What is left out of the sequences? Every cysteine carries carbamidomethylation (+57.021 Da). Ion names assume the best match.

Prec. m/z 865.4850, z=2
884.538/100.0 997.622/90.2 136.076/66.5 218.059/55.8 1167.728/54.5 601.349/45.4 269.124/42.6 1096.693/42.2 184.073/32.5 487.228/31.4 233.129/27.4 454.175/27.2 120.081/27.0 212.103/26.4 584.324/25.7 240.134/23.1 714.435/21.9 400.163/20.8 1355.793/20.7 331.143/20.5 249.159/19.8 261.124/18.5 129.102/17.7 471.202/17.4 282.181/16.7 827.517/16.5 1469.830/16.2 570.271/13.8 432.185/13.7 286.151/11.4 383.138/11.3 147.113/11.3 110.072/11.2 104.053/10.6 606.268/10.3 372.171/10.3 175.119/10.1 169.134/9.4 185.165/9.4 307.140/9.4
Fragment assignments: none made
Peptide candidates: unidentified
Neutral mass: 1728.955 Da

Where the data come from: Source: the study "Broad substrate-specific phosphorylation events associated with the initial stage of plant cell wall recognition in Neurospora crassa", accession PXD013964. Biological source: Neurospora crassa. Conditions of this sample: strain: FGSC 2489; genotype: wild type; medium: Vogel's salts, pre-grown on 2% sucrose; treatment: glucomannodextrins; dose: 2 mM; time: 2 minute. The peptides come from proteins digested with trypsin. The mass spectrometer used for acquisition was Q Exactive.